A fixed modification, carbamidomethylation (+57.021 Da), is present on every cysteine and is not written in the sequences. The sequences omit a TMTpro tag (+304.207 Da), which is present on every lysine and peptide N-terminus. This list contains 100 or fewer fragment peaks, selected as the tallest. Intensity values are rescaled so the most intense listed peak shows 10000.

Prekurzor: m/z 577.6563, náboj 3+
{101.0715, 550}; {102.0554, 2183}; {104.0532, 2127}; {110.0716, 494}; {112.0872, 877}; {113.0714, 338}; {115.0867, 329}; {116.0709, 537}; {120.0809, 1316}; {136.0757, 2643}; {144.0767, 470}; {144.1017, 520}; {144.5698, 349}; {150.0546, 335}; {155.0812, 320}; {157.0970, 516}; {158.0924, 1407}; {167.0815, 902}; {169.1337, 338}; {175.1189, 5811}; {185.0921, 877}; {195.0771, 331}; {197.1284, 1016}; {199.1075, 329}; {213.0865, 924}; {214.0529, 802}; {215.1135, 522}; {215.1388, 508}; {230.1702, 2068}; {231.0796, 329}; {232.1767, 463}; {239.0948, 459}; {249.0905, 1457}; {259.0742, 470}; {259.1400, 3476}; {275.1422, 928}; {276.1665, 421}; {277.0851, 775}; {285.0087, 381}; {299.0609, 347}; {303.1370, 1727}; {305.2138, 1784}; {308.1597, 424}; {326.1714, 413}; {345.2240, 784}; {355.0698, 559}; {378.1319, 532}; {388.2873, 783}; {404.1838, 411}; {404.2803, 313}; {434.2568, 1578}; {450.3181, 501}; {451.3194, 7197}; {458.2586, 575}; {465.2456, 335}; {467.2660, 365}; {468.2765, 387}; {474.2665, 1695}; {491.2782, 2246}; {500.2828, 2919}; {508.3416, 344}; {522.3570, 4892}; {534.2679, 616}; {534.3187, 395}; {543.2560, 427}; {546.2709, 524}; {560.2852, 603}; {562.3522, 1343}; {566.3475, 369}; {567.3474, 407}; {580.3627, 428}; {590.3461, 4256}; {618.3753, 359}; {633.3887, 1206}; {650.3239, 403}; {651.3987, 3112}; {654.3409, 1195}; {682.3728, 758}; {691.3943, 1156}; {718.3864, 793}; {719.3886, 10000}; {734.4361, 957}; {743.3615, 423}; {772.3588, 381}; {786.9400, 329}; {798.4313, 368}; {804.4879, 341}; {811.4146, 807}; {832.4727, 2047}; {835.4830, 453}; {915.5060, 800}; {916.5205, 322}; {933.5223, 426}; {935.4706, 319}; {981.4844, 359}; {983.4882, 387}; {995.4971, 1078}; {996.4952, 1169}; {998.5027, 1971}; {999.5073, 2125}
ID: EGVEITM(ox)EAK
Conf.: confident, 99%
Alternatives: none in contention
Elemental formula: C62[13C]14H129N13[15N]4O25S
Backbone bonds with an ion: 9 of 9
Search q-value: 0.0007
Neutral mass: 1729.947 Da
Order taken from the database: none
Explained peaks: 451.3194 = y_1+ +K | 522.3570 = y_2+ +A | 651.3987 = y_3+ +E | 798.4313 = y_4+ +M(ox) | 434.2568 = b_1+ +E | 491.2782 = b_2+ +G | 590.3461 = b_3+ +V | 719.3886 = b_4+ +E | 832.4727 = b_5+ +I | 933.5223 = b_6+ +T | 633.3887 = y_3-H2O+ | 734.4361 = y_4-CH4SO+ | 835.4830 = y_5-CH4SO+ | 915.5060 = b_6-H2O+ | 562.3522 = a_3+ | 691.3943 = a_4+ | 378.1319 = TM(ox)E internal | 102.0554 = immonium E | 104.0532 = immonium M | 305.2138 = whole tag

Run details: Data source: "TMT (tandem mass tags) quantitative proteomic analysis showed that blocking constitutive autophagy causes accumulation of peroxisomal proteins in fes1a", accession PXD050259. The analysed material came from Arabidopsis thaliana. The sample: material: seedlings; medium: MS solid medium. enzyme=trypsin. MS/MS on Q Exactive HF, fragmentation by HCD.